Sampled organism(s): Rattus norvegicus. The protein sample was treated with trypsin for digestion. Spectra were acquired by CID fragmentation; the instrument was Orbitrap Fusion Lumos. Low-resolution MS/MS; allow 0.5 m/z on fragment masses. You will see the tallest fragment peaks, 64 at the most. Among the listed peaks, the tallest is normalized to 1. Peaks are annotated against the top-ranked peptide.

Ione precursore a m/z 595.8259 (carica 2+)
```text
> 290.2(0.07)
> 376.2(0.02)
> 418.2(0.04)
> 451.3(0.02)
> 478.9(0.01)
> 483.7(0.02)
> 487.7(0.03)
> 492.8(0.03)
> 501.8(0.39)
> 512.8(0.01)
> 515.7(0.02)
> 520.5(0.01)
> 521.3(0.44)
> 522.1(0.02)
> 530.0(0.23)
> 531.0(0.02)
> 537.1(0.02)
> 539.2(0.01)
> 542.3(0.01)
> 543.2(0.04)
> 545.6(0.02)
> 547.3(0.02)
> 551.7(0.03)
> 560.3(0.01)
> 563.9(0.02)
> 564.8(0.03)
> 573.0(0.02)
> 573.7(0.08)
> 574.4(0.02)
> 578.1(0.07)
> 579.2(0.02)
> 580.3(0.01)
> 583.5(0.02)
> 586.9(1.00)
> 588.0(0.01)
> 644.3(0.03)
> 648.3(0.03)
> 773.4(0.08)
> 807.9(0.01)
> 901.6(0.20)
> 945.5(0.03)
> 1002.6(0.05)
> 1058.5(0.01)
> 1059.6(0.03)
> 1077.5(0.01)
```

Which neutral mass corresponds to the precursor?
That works out to 1189.637 Da: (m/z − 1.00728) × 2.

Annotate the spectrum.
y3 at 290.2; y4 at 418.2; y5 at 547.3; y6 at 648.3; b3 at 543.2; b4 at 644.3; b5 at 773.4; b6 at 901.6; b7 at 1002.6; b8 at 1059.6; precursor-H2O²⁺ at 586.9

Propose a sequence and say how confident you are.
1) (tmt)-VDVTEQTGL	highly likely, 90%
2) (tmt)-VDVTEQTGI	less likely, 5%
The I/L forms fit the peaks equally well.

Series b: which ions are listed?
b3, b4, b5, b6, b7 and b8.

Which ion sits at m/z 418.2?
m/z 418.2 is assigned as y4, that is, the last 4 residues (QTGL), charge 1+.